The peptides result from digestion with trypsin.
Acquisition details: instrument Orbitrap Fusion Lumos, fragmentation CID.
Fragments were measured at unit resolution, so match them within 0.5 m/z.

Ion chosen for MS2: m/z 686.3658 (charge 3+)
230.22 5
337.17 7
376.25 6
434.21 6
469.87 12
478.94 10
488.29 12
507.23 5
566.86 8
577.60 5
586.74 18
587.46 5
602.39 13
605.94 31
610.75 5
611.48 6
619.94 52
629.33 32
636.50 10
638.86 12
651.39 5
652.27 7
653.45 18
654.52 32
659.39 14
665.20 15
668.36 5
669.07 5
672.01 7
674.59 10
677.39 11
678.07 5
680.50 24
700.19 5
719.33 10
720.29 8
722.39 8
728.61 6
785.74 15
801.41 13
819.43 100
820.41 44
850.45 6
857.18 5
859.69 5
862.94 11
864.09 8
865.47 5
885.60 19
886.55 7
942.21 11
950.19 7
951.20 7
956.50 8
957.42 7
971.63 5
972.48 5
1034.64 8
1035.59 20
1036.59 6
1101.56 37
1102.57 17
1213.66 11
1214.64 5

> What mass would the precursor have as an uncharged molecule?
The neutral mass is 2056.076 Da, from (m/z − 1.00728) × 3.

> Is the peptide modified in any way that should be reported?
Yes, the following: acetylation on the N-terminus and a TMT 6/10/11-plex tag on K3.

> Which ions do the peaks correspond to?
469.87 is y8-H2O++ | 478.94 is y8++ | 586.74 is y10++ | 602.39 is b3 | 619.94 is b9++ | 638.86 is y15+++ | 651.39 is y11++ | 659.39 is b4 | 668.36 is b10++ | 680.50 is precursor-H2O+++ | 719.33 is y13-H2O++ | 722.39 is y6 | 728.61 is y13++ | 801.41 is y7-H2O | 819.43 is y7 | 820.41 is y7 M+1 | 885.60 is b6 | 886.55 is b6 M+1 | 942.21 is b15++ | 956.50 is y8 | 972.48 is b7 | 1101.56 is b8 | 1102.57 is b8 M+1

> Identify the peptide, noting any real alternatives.
(ac)-TTK(tmt)GPESEHPSVTLFR (very high, 99%)

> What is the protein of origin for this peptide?
Aminoacylase-1A (Acy1a, Q6AYS7), residues 2 to 17; it is shared, with other genes numbering 2.